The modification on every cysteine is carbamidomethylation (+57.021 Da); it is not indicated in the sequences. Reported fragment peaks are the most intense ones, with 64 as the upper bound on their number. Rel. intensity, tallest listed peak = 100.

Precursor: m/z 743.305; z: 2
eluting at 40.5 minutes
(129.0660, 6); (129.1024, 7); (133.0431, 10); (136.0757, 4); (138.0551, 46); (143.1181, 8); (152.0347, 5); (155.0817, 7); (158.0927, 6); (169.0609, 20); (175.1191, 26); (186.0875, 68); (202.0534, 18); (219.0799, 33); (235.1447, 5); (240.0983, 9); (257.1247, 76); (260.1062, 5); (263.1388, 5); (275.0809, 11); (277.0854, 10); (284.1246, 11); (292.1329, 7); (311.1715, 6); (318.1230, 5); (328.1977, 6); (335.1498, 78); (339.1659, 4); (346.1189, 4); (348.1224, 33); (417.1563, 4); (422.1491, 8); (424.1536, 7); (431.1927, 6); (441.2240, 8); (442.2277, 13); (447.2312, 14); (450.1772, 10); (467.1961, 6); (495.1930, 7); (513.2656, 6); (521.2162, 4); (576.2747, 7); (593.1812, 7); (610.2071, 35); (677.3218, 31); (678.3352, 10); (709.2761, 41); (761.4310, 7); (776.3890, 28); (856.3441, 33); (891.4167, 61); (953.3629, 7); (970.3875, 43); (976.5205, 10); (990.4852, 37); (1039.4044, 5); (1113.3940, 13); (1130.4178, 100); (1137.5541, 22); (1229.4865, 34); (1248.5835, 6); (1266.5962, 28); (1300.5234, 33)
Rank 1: GQAVCNFVCDCR
Reliability: confident
Modifications: only the fixed ones
Share of listed intensity explained: 56%
Backbone bonds with an ion: 10 of 11
Source protein: Apical endosomal glycoprotein (MAMDC4, Q6UXC1)
Taxon: Homo sapiens
Neutral mass: 1484.595 Da
Order not fixed by the main ion series: G1-Q2
Matched peaks:
- y1 +R, 175.1191
- y2 +C, 335.1498
- y3 +D, 450.1772
- y4 +C, 610.2071
- y5 +V, 709.2761
- y6 +F, 856.3441
- y7 +N, 970.3875
- y8 +C, 1130.4178
- y9 +V, 1229.4865
- y10 +A, 1300.5234
- b2 +GQ, 186.0875
- b3 +A, 257.1247
- y2-NH3, 318.1230
- y4-NH3, 593.1812
- y7-NH3, 953.3629
- y8-NH3, 1113.3940
- b2-NH3, 169.0609
- b3-NH3, 240.0983
- b4-NH3, 339.1659
- a2, 158.0927
- int VC, 260.1062
- int CN, 275.0809
- int CNF, 422.1491
- int VCNF, 521.2162
- imm(C(cam)), 133.0431

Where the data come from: Sample: Homo sapiens. Recorded for this sample: clinical group: histologically normal; time: fetal; material: gut; extract: basic reversed-phase peptide fractionation; method: basic reversed-phase fractionation, LTQ Orbitrap Elite; fraction: 01. Peptide fragmentation: HCD.